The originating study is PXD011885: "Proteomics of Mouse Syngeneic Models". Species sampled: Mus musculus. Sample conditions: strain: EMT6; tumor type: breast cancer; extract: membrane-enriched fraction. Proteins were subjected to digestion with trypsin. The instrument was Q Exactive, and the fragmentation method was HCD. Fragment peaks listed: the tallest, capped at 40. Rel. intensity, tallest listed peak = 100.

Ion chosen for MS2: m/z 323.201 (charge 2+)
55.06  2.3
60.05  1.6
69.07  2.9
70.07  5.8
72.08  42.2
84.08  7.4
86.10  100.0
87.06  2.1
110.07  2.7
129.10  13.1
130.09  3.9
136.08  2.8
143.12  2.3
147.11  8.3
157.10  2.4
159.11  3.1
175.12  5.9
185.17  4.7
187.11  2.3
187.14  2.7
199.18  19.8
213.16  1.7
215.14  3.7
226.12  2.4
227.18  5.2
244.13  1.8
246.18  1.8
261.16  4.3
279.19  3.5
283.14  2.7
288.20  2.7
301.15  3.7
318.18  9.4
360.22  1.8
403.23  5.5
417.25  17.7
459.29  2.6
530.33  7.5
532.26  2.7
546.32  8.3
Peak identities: 147.11 [y1 +K], 246.18 [y2 +V], 301.15 [b4], 129.10 [y1-H2O], 130.09 [y1-NH3], 283.14 [b4-H2O], 72.08 [immonium V], 84.08 [immonium K-NH3]
Leading candidate: TGAAVVK
P(correct): 90%
Alternative assignments: none close
Modified residues: none
Molecular formula: C28H52N8O9
Calculated mass: 644.3857 Da
Share of listed intensity explained: 25%
Bond coverage: 3 of 6
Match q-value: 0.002
Organism: Mus musculus